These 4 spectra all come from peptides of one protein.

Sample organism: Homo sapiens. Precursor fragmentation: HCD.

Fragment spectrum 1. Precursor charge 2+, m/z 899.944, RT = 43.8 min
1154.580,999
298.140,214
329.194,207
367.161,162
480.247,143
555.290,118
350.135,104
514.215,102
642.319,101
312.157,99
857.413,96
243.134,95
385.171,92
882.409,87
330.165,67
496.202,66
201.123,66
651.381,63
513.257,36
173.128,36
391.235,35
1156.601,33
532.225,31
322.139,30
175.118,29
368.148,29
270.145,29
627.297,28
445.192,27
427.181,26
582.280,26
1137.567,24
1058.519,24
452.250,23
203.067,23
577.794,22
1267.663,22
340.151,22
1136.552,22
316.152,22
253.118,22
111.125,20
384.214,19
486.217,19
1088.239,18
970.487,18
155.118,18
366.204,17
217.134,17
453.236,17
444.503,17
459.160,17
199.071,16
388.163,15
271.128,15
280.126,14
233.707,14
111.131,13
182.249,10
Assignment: DSLESIPSLSQSPEPGR [0.99]
Assignments:
1154.580,999 "y11"
298.140,214 "b3-H2O"
329.194,207 "y3"
367.161,162 "n/a"
480.247,143 "n/a"
555.290,118 "y5"
350.135,104 "n/a"
514.215,102 "b5-H2O"
642.319,101 "y6"
312.157,99 "SLE-H2O internal"
857.413,96 "y8"
243.134,95 "LE internal"
385.171,92 "n/a"
882.409,87 "n/a"
330.165,67 "SLE internal"
496.202,66 "n/a"
201.123,66 "SL internal"
651.381,63 "n/a"
513.257,36 "n/a"
173.128,36 "SL-CO internal"
391.235,35 "n/a"
1156.601,33 "n/a"
532.225,31 "b5"
322.139,30 "n/a"
175.118,29 "y1"
368.148,29 "n/a"
270.145,29 "n/a"
627.297,28 "b6-H2O"
445.192,27 "b4"
427.181,26 "b4-H2O"
582.280,26 "n/a"
1137.567,24 "y11-NH3"
1058.519,24 "n/a"
452.250,23 "n/a"
203.067,23 "b2"
577.794,22 "y11++"
1267.663,22 "y12"
340.151,22 "n/a"
1136.552,22 "n/a"
316.152,22 "b3"
253.118,22 "n/a"
111.125,20 "n/a"
384.214,19 "n/a"
486.217,19 "n/a"
1088.239,18 "n/a"
970.487,18 "y9"
155.118,18 "n/a"
366.204,17 "n/a"
217.134,17 "n/a"
453.236,17 "n/a"
444.503,17 "n/a"
459.160,17 "n/a"
199.071,16 "n/a"
388.163,15 "n/a"
271.128,15 "n/a"
280.126,14 "n/a"
233.707,14 "n/a"
111.131,13 "n/a"
182.249,10 "n/a"

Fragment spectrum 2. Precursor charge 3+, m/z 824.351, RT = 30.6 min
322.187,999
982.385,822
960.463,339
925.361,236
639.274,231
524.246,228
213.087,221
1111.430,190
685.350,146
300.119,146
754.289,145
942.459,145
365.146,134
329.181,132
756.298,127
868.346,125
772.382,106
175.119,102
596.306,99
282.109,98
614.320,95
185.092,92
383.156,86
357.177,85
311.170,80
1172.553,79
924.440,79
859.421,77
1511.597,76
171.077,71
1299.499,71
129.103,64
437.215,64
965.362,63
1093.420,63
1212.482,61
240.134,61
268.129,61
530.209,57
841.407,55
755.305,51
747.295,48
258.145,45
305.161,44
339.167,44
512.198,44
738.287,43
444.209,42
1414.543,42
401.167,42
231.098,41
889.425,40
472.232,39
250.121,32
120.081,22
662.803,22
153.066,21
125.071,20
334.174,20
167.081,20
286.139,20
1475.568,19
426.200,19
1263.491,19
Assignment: KEAPSTASSTPDSTEGGNDDSDFR [0.99]
Assignments:
322.187,999 "y2"
982.385,822 "y9"
960.463,339 "b10"
925.361,236 "y8"
639.274,231 "y5"
524.246,228 "y4"
213.087,221 "PD internal"
1111.430,190 "y10"
685.350,146 "b7"
300.119,146 "PDS internal"
754.289,145 "y6"
942.459,145 "b10-H2O"
365.146,134 "n/a"
329.181,132 "b3"
756.298,127 "y14++"
868.346,125 "y7"
772.382,106 "b8"
175.119,102 "y1"
596.306,99 "b6-H2O"
282.109,98 "PDS-H2O internal"
614.320,95 "b6"
185.092,92 "PS internal"
383.156,86 "n/a"
357.177,85 "APST internal"
311.170,80 "b3-H2O"
1172.553,79 "b12"
924.440,79 "n/a"
859.421,77 "b9"
1511.597,76 "y14"
171.077,71 "n/a"
1299.499,71 "y12"
129.103,64 "n/a"
437.215,64 "y3"
965.362,63 "y9-NH3"
1093.420,63 "y10-H2O"
1212.482,61 "y11"
240.134,61 "b2-H2O"
268.129,61 "PST-H2O internal"
530.209,57 "PDSTE internal"
841.407,55 "b9-H2O"
755.305,51 "n/a"
747.295,48 "y14-H2O++"
258.145,45 "b2"
305.161,44 "y2-NH3"
339.167,44 "n/a"
512.198,44 "n/a"
738.287,43 "n/a"
444.209,42 "PSTAS internal"
1414.543,42 "y13"
401.167,42 "STPD internal"
231.098,41 "TE internal"
889.425,40 "n/a"
472.232,39 "n/a"
250.121,32 "n/a"
120.081,22 "F immonium"
662.803,22 "n/a"
153.066,21 "n/a"
125.071,20 "n/a"
334.174,20 "b7-H2O++"
167.081,20 "PS-H2O internal"
286.139,20 "PST internal"
1475.568,19 "n/a"
426.200,19 "n/a"
1263.491,19 "n/a"

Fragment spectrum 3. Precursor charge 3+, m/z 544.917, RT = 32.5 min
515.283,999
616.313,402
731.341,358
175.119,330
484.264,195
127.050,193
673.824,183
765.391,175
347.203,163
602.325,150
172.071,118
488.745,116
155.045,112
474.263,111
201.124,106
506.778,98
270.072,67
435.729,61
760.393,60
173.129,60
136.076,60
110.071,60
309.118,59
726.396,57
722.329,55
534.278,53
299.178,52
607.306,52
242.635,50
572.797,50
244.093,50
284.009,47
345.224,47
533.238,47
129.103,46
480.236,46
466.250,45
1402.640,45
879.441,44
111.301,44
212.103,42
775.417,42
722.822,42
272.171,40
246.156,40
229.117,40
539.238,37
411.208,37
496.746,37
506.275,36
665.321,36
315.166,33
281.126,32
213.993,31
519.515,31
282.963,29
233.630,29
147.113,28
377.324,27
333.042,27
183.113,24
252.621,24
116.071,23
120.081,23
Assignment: GNDDSDFRELHTAR [0.99]
Assignments:
515.283,999 "y8++"
616.313,402 "y10++"
731.341,358 "y12++"
175.119,330 "y1"
484.264,195 "y4"
127.050,193 "n/a"
673.824,183 "y11++"
765.391,175 "n/a"
347.203,163 "y3"
602.325,150 "n/a"
172.071,118 "b2"
488.745,116 "n/a"
155.045,112 "b2-NH3"
474.263,111 "n/a"
201.124,106 "n/a"
506.778,98 "y8-NH3++"
270.072,67 "b3-NH3"
435.729,61 "n/a"
760.393,60 "n/a"
173.129,60 "n/a"
136.076,60 "n/a"
110.071,60 "H immonium"
309.118,59 "n/a"
726.396,57 "y6"
722.329,55 "y12-H2O++"
534.278,53 "n/a"
299.178,52 "y5++"
607.306,52 "y10-H2O++"
242.635,50 "y4++"
572.797,50 "y9++"
244.093,50 "n/a"
284.009,47 "n/a"
345.224,47 "n/a"
533.238,47 "n/a"
129.103,46 "n/a"
480.236,46 "n/a"
466.250,45 "y4-H2O"
1402.640,45 "n/a"
879.441,44 "n/a"
111.301,44 "n/a"
212.103,42 "n/a"
775.417,42 "n/a"
722.822,42 "y12-NH3++"
272.171,40 "n/a"
246.156,40 "y2"
229.117,40 "n/a"
539.238,37 "precursor-NH3+++"
411.208,37 "n/a"
496.746,37 "n/a"
506.275,36 "y8-H2O++"
665.321,36 "y11-NH3++"
315.166,33 "n/a"
281.126,32 "n/a"
213.993,31 "n/a"
519.515,31 "n/a"
282.963,29 "n/a"
233.630,29 "y4-H2O++"
147.113,28 "n/a"
377.324,27 "n/a"
333.042,27 "n/a"
183.113,24 "n/a"
252.621,24 "n/a"
116.071,23 "n/a"
120.081,23 "F immonium"

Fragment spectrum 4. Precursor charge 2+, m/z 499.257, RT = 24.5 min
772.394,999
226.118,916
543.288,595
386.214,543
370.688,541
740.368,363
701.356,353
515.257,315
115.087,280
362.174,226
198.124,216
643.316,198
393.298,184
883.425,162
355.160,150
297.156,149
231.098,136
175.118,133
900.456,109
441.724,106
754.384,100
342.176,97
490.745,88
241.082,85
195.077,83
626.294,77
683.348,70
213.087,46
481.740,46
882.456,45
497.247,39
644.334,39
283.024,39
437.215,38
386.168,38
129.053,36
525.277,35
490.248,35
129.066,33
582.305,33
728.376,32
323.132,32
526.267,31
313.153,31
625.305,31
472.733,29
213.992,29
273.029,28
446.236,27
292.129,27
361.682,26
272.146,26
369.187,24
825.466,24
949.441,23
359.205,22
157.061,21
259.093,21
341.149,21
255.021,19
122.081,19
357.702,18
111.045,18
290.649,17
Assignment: PQAGTPSPSR [0.99]
Assignments:
772.394,999 "y8"
226.118,916 "b2"
543.288,595 "y5"
386.214,543 "n/a"
370.688,541 "n/a"
740.368,363 "n/a"
701.356,353 "y7"
515.257,315 "n/a"
115.087,280 "n/a"
362.174,226 "n/a"
198.124,216 "a2"
643.316,198 "n/a"
393.298,184 "n/a"
883.425,162 "y9-NH3"
355.160,150 "n/a"
297.156,149 "b3"
231.098,136 "n/a"
175.118,133 "y1"
900.456,109 "y9"
441.724,106 "y9-H2O++"
754.384,100 "y8-H2O"
342.176,97 "y3-NH3"
490.745,88 "precursor-NH3++"
241.082,85 "n/a"
195.077,83 "n/a"
626.294,77 "n/a"
683.348,70 "y7-H2O"
213.087,46 "n/a"
481.740,46 "n/a"
882.456,45 "n/a"
497.247,39 "n/a"
644.334,39 "y6"
283.024,39 "n/a"
437.215,38 "b5-H2O"
386.168,38 "n/a"
129.053,36 "n/a"
525.277,35 "y5-H2O"
490.248,35 "precursor-H2O++"
129.066,33 "AG internal"
582.305,33 "n/a"
728.376,32 "n/a"
323.132,32 "n/a"
526.267,31 "y5-NH3"
313.153,31 "n/a"
625.305,31 "n/a"
472.733,29 "n/a"
213.992,29 "n/a"
273.029,28 "n/a"
446.236,27 "y4"
292.129,27 "n/a"
361.682,26 "n/a"
272.146,26 "y5++"
369.187,24 "n/a"
825.466,24 "n/a"
949.441,23 "n/a"
359.205,22 "y3"
157.061,21 "n/a"
259.093,21 "n/a"
341.149,21 "n/a"
255.021,19 "n/a"
122.081,19 "n/a"
357.702,18 "n/a"
111.045,18 "n/a"
290.649,17 "n/a"

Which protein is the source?
Reticulon-2 (RTN2, O75298).

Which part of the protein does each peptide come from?
KEAPSTASSTPDSTEGGNDDSDFR (12-35), GNDDSDFRELHTAR (28-41), DSLESIPSLSQSPEPGR (107-123), PQAGTPSPSR (214-223).

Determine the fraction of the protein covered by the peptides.
Of the 545 residues in the protein, the peptides cover 57, or 10%.